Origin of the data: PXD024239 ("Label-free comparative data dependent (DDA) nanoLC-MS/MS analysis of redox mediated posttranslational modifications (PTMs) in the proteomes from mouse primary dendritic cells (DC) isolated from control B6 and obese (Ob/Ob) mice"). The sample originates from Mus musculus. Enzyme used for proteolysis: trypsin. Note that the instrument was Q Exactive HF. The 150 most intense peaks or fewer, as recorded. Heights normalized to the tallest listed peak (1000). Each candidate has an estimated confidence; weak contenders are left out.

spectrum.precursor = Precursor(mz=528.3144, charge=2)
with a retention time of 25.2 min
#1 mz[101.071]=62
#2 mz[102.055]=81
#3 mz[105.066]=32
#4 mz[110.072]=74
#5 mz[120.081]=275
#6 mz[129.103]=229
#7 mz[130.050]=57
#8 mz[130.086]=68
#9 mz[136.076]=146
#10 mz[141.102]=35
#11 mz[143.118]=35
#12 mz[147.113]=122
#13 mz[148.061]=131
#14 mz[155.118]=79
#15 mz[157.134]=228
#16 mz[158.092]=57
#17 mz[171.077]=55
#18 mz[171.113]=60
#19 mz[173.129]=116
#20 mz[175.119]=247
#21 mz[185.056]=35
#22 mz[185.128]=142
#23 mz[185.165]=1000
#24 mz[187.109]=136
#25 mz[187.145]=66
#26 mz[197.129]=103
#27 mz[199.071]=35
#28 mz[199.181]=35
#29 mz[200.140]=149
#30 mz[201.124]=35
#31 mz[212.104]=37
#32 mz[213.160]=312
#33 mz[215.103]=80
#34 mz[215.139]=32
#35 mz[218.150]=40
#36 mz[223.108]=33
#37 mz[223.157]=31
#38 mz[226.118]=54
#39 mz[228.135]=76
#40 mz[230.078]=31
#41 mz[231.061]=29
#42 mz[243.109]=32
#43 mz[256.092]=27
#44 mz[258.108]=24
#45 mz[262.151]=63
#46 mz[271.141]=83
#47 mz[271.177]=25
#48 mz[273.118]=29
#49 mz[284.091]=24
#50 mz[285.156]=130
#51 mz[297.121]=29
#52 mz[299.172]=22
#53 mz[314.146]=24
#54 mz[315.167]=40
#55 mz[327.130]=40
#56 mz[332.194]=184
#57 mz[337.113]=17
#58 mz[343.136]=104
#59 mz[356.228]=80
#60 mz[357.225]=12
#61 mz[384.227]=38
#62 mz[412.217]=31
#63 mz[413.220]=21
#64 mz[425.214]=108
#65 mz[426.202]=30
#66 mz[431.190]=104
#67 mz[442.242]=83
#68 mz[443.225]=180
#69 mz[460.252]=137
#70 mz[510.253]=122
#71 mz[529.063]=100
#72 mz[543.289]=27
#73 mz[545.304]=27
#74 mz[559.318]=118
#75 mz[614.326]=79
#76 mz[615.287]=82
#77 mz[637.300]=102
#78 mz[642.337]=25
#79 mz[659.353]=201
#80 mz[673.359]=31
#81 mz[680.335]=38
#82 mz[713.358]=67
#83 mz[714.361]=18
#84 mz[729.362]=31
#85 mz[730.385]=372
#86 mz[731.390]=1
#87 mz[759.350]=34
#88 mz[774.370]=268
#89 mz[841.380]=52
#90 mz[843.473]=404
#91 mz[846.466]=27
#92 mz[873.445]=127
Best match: IVLGNVQNAK
Conf.: 99%
Modifications: none
Elemental formula: C46H82N14O14
Calculated monoisotopic mass: 1054.6135 Da
Precursor error: +0.7 ppm
Source protein: U5 small nuclear ribonucleoprotein 200 kDa helicase (Snrnp200, Q6P4T2)
Protein's organism: Mus musculus
Residues whose order the peaks leave open: I1-V2
Fragment matches:
| m/z | ion |
|---|---|
| 101.071 | Q immonium |
| 129.103 | y1-H2O+ |
| 130.086 | y1-NH3+ |
| 147.113 | y1+ |
| 185.165 | a2+ |
| 200.140 | y2-H2O+ |
| 201.124 | y2-NH3+ |
| 213.160 | b2+ |
| 218.150 | y2+ |
| 271.141 | internal GNV |
| 285.156 | internal LGN |
| 314.146 | internal QNA |
| 315.167 | y3-NH3+ |
| 332.194 | y3+ |
| 384.227 | internal VLGN |
| 442.242 | y4-H2O+ |
| 443.225 | y4-NH3+ |
| 460.252 | y4+ |
| 559.318 | y5+ |
| 673.359 | y6+ |
| 713.358 | y7-NH3+ |
| 714.361 | y7-NH3+ isotope |
| 730.385 | y7+ |
| 731.390 | y7+ isotope |
| 843.473 | y8+ |